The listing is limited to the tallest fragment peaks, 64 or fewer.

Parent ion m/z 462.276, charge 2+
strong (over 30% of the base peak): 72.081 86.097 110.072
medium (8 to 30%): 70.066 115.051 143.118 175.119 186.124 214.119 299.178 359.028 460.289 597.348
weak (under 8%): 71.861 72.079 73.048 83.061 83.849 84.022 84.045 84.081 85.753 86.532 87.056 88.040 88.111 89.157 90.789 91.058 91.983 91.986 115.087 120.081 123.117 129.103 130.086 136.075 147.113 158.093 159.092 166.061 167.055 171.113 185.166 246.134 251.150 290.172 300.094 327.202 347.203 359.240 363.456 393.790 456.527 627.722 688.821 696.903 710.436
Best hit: (+43.01)-AVLHTALR (probable)
Modified residues: carbamylation on the N-terminus
Elemental formula: C40H70N14O11
Monoisotopic mass: 922.5348 Da
Protein: Glucose-6-phosphate isomerase (pgi, A0AAW4B3J3)
Marked peaks:
- 72.08: imm(V)
- 86.10: imm(L/I)
- 87.06: a1
- 110.07: imm(H)
- 115.05: b1
- 158.09: y1-NH3
- 175.12: y1
- 186.12: a2
- 214.12: b2
- 251.15: int(LH)
- 290.17: y5-H2O²⁺
- 299.18: y5²⁺
- 327.20: b3
- 347.20: y6-NH3²⁺
- 359.24: y3
- 460.29: y4
- 597.35: y5
- 710.44: y6

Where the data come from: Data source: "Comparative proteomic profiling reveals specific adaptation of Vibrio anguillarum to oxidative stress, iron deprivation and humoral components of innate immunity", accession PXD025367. In terms of species, the sample is from Vibrio anguillarum. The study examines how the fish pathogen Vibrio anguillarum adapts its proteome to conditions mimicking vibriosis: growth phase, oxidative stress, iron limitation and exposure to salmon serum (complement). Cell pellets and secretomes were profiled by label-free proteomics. The proteins were cleaved with trypsin. MS/MS on Q Exactive, fragmentation by HCD.